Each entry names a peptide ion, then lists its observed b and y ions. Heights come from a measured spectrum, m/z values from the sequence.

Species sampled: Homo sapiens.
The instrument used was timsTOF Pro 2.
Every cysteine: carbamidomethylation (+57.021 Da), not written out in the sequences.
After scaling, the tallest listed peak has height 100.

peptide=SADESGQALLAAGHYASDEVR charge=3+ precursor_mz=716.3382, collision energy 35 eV
moz 274.103, intensity 18, ann b3
moz 274.187, intensity 6, ann y2
moz 403.146, intensity 18, ann b4
moz 403.230, intensity 11, ann y3
moz 488.728, intensity 4, ann y8++
moz 490.178, intensity 10, ann b5
moz 517.239, intensity 9, ann y9++
moz 518.257, intensity 10, ann y4
moz 547.199, intensity 7, ann b6
moz 552.757, intensity 21, ann y10++
moz 588.276, intensity 24, ann y11++
moz 605.289, intensity 9, ann y5
moz 644.818, intensity 34, ann y12++
moz 654.813, intensity 6, ann b14++
moz 675.258, intensity 4, ann b7
moz 676.326, intensity 5, ann y6
moz 701.360, intensity 21, ann y13++
moz 736.878, intensity 32, ann y14++
moz 746.295, intensity 8, ann b8
moz 800.908, intensity 17, ann y15++
moz 815.379, intensity 2, ann b17++
moz 829.418, intensity 64, ann y16++
moz 839.389, intensity 18, ann y7
moz 859.379, intensity 6, ann b9
moz 872.892, intensity 5, ann b18++
moz 872.934, intensity 100, ann y17++
moz 937.414, intensity 5, ann b19++
moz 937.456, intensity 18, ann y18++
moz 972.463, intensity 4, ann b10
moz 976.448, intensity 17, ann y8
moz 986.948, intensity 4, ann b20++
moz 994.969, intensity 51, ann y19++
moz 1030.488, intensity 6, ann y20++
moz 1033.470, intensity 20, ann y9
moz 1043.500, intensity 3, ann b11
moz 1104.507, intensity 8, ann y10
moz 1175.544, intensity 6, ann y11
moz 1288.628, intensity 4, ann y12
moz 1401.712, intensity 4, ann y13

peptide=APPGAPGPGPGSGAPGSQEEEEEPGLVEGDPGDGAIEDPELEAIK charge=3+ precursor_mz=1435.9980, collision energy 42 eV
moz 331.234, intensity 54, ann y3
moz 394.208, intensity 49, ann b5
moz 460.277, intensity 38, ann y4
moz 491.261, intensity 43, ann b6
moz 548.283, intensity 44, ann b7
moz 573.361, intensity 73, ann y5
moz 702.357, intensity 33, ann b9
moz 777.388, intensity 100, ann y15++
moz 799.456, intensity 80, ann y7
moz 834.902, intensity 43, ann y16++
moz 914.483, intensity 95, ann y8
moz 927.934, intensity 40, ann y18++
moz 943.463, intensity 18, ann b12
moz 977.468, intensity 44, ann y19++
moz 1000.485, intensity 49, ann b13
moz 1043.526, intensity 34, ann y9
moz 1071.522, intensity 49, ann b14
moz 1111.047, intensity 98, ann y22++
moz 1156.610, intensity 21, ann y10
moz 1168.575, intensity 10, ann b15
moz 1175.568, intensity 45, ann y23++
moz 1225.596, intensity 9, ann b16
moz 1240.090, intensity 59, ann y24++
moz 1284.668, intensity 42, ann y12
moz 1440.687, intensity 24, ann b18
moz 1541.199, intensity 19, ann y29++
moz 1553.769, intensity 31, ann y15
moz 1618.236, intensity 45, ann y31++
moz 1668.796, intensity 19, ann y16

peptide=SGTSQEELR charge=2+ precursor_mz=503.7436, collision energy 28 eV
moz 288.203, intensity 76, ann y2
moz 417.246, intensity 59, ann y3
moz 546.288, intensity 56, ann y4
moz 674.347, intensity 75, ann y5
moz 761.379, intensity 100, ann y6
moz 862.427, intensity 31, ann y7
moz 919.448, intensity 50, ann y8

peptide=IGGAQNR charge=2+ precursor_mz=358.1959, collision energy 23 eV
moz 289.162, intensity 3, ann y2
moz 417.220, intensity 5, ann y3
moz 488.258, intensity 5, ann y4
moz 545.279, intensity 22, ann y5
moz 602.300, intensity 100, ann y6

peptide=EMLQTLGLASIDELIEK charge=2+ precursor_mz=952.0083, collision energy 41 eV
moz 374.174, intensity 61, ann b3
moz 389.239, intensity 70, ann y3
moz 502.233, intensity 52, ann b4
moz 502.324, intensity 35, ann y4
moz 603.281, intensity 33, ann b5
moz 716.365, intensity 66, ann b6
moz 746.393, intensity 61, ann y6
moz 773.386, intensity 73, ann b7
moz 859.477, intensity 74, ann y7
moz 886.470, intensity 57, ann b8
moz 946.509, intensity 100, ann y8
moz 957.507, intensity 85, ann b9
moz 1017.546, intensity 67, ann y9
moz 1130.630, intensity 71, ann y10
moz 1187.652, intensity 74, ann y11
moz 1300.736, intensity 33, ann y12
moz 1401.784, intensity 44, ann y13

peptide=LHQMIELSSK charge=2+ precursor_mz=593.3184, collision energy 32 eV
moz 251.150, intensity 34, ann b2
moz 321.177, intensity 36, ann y3
moz 379.209, intensity 14, ann b3
moz 434.261, intensity 22, ann y4
moz 510.249, intensity 49, ann b4
moz 563.304, intensity 45, ann y5
moz 623.333, intensity 16, ann b5
moz 676.388, intensity 18, ann y6
moz 752.376, intensity 35, ann b6
moz 807.428, intensity 100, ann y7
moz 865.460, intensity 28, ann b7
moz 935.487, intensity 56, ann y8
moz 952.492, intensity 15, ann b8

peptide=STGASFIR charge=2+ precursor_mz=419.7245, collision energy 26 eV
moz 246.108, intensity 14, ann b3
moz 317.146, intensity 9, ann b4
moz 435.271, intensity 16, ann y3
moz 522.303, intensity 22, ann y4
moz 593.341, intensity 16, ann y5
moz 650.362, intensity 100, ann y6
moz 751.410, intensity 8, ann y7

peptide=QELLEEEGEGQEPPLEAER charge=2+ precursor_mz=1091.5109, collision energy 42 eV
moz 371.193, intensity 55, ann b3
moz 375.199, intensity 70, ann y3
moz 504.241, intensity 48, ann y4
moz 613.319, intensity 63, ann b5
moz 617.325, intensity 63, ann y5
moz 714.378, intensity 26, ann y6
moz 742.362, intensity 23, ann b6
moz 811.431, intensity 100, ann y7
moz 928.426, intensity 60, ann b8
moz 940.473, intensity 44, ann y8
moz 1057.468, intensity 57, ann b9
moz 1125.553, intensity 82, ann y10
moz 1242.548, intensity 11, ann b11
moz 1311.618, intensity 19, ann y12
moz 1371.591, intensity 50, ann b12

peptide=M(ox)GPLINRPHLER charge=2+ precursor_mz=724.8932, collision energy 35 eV
moz 304.162, intensity 53, ann y2
moz 417.246, intensity 59, ann y3
moz 528.285, intensity 100, ann b5
moz 651.357, intensity 54, ann y5
moz 798.429, intensity 52, ann b7
moz 895.482, intensity 13, ann b8
moz 1034.585, intensity 59, ann y8